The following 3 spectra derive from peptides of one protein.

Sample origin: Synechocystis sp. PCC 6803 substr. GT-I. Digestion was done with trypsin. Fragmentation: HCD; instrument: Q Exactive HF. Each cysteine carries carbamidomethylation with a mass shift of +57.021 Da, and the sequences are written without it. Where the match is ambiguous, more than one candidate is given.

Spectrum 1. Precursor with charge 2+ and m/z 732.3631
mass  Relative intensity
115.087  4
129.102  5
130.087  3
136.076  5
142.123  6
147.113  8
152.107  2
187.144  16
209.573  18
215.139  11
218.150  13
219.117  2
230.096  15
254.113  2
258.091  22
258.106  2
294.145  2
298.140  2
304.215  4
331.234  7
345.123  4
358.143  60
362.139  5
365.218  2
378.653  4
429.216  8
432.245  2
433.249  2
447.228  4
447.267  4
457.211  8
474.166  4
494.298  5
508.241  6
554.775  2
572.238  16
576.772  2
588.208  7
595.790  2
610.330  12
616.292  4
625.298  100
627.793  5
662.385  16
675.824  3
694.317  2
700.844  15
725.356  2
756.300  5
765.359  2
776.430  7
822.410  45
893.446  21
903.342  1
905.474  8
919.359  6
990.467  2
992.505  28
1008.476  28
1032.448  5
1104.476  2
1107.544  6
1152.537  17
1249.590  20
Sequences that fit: {"LTPCSENPAYLAK": "99%"}
Peaks accounted for: {"y1-H2O": 129.102, "y1-NH3": 130.087, "immonium Y": 136.076, "y1": 147.113, "a2": 187.144, "b2": 215.139, "y2": 218.150, "int PC-CO": 230.096, "int PC": 258.091, "y3": 331.234, "int PCS": 345.123, "int PCSE": 474.166, "y4": 494.298, "y10^2": 576.772, "int PCSEN": 588.208, "y11-H2O^2": 616.292, "y11^2": 625.298, "y6": 662.385, "y12^2": 675.824, "y7": 776.430, "y8": 905.474, "y9": 992.505, "y10": 1152.537, "y11": 1249.590}

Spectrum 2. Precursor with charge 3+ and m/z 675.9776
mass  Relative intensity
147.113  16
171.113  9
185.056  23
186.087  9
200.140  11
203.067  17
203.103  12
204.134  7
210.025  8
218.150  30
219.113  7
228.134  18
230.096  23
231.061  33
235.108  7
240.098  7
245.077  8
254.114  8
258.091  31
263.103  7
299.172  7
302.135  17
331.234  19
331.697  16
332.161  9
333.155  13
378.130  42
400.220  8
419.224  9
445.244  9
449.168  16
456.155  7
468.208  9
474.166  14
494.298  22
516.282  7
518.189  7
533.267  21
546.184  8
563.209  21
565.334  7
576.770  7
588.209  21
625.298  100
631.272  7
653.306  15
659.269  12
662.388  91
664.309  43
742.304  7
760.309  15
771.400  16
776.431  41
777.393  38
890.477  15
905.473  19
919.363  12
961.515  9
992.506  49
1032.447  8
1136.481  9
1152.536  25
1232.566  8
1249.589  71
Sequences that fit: {"DDFANLTPCSENPAYLAK": "99%"}
Peaks accounted for: {"y1": 147.113, "int AN": 186.087, "y2-H2O": 200.140, "a2": 203.067, "y2": 218.150, "int FA": 219.113, "int NL": 228.134, "int PC-CO": 230.096, "b2": 231.061, "int AY": 235.108, "int PC": 258.091, "int DF": 263.103, "int ANL": 299.172, "y3": 331.234, "y6^2": 331.697, "int PAY": 332.161, "int FAN": 333.155, "b3": 378.130, "int ANLT": 400.220, "int PAYL": 445.244, "b4": 449.168, "int PCSE": 474.166, "y4": 494.298, "int PAYLA": 516.282, "b5-NH3": 546.184, "b5": 563.209, "y5": 565.334, "y10^2": 576.770, "int PCSEN": 588.209, "y11^2": 625.298, "b6-NH3": 659.269, "y6": 662.388, "b7-NH3": 760.309, "y7": 776.431, "y8": 905.473, "y9": 992.506, "y10": 1152.536, "y11-NH3": 1232.566, "y11": 1249.589}

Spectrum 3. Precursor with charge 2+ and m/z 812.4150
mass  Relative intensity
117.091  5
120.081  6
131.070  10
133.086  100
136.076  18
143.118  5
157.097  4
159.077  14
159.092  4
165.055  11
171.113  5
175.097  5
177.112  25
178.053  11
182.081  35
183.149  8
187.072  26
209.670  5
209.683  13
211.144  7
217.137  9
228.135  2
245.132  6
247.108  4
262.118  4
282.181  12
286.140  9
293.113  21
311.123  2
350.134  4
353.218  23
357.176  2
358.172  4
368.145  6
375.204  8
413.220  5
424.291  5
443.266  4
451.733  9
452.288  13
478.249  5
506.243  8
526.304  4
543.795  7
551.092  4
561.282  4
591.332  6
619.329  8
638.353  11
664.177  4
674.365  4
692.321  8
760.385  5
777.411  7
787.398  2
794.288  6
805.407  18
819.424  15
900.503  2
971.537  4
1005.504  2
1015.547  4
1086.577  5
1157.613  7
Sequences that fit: {"MLGGFLWPLAAVGEY": "99%"}
Peaks accounted for: {"immonium F": 120.081, "immonium Y": 136.076, "immonium W": 159.092, "y1": 182.081, "a2": 217.137, "int LGG": 228.135, "b2": 245.132, "int GGF": 262.118, "int PLA": 282.181, "int VGE": 286.140, "y2-H2O": 293.113, "y2": 311.123, "y3-H2O": 350.134, "int PLAA": 353.218, "int AVGE": 357.176, "y3": 368.145, "int LGGF": 375.204, "int PLAAV": 452.288, "a5": 478.249, "b5": 506.243, "a6": 591.332, "b6": 619.329, "a7": 777.411, "b7-H2O": 787.398, "b7": 805.407, "y8": 819.424, "y9": 1005.504, "b9": 1015.547, "b10": 1086.577, "b11": 1157.613}

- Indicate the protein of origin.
  Photosystem I reaction center subunit III (psaF, P29256).

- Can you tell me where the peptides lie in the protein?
  DDFANLTPCSENPAYLAK (24-41), LTPCSENPAYLAK (29-41), MLGGFLWPLAAVGEY (134-148).

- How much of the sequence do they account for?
  20% (33 of 165 residues).